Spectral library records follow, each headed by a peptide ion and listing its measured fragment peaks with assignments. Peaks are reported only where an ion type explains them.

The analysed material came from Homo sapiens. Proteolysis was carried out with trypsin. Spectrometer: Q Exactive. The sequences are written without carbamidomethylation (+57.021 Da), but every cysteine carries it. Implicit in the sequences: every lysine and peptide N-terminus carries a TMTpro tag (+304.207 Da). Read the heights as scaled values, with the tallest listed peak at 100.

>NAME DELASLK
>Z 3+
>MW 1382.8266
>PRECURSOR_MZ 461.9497
MZ          I(rel) (%)  assignment
-----------------------------------
420.240     7           b1
451.320     100         y1
549.282     44          b2
564.403     17          y2
651.437     10          y3
662.368     44          b3
733.403     13          b4
802.425     13          b5-18
END
Estimated confidence: high

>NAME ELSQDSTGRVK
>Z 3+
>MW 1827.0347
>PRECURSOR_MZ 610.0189
MZ          I(rel) (%)  assignment
-----------------------------------
305.214     13          cleaved tag
434.255     28          b1
451.319     52          y1
476.298     22          y6^2+
547.340     16          b2
616.360     7           b3-18
634.371     10          b3
746.485     10          y4-17
762.429     8           b4
877.456     100         b5
END
Estimated confidence: high

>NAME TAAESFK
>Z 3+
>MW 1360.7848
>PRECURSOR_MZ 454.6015
MZ          I(rel) (%)  assignment
-----------------------------------
451.319     100         y1
459.285     4           b2-18
477.298     38          b2
520.340     4           a3
548.335     48          b3
598.388     25          y2
677.377     35          b4
685.418     15          y3
746.398     22          b5-18
764.409     16          b5
END
Estimated confidence: high

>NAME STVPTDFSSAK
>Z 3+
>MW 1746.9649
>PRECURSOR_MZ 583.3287
MZ          I(rel) (%)  assignment
-----------------------------------
296.123     14          internal PTD-18
314.133     22          internal PTD
392.245     3           b1
451.319     42          y1
461.201     3           internal PTDF
475.277     3           b2-18
493.293     17          b2
522.355     31          y2
564.366     11          a3
574.351     10          b3-18
592.361     100         b3
609.387     32          y3
678.409     2           y4-18
696.419     27          y4
790.460     7           b5
843.487     5           y5
905.487     46          b6
END
Estimated confidence: high

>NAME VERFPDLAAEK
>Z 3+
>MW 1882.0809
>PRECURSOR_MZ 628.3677
MZ          I(rel) (%)  assignment
-----------------------------------
404.282     18          b1
451.320     70          y1
524.791     12          b6^2+
580.362     26          y2
651.400     17          y3
672.398     18          b3-17
722.434     47          y4
819.468     25          b4-17
835.520     100         y5
1031.548    25          b6-17
1048.574    59          b6
END
Estimated confidence: high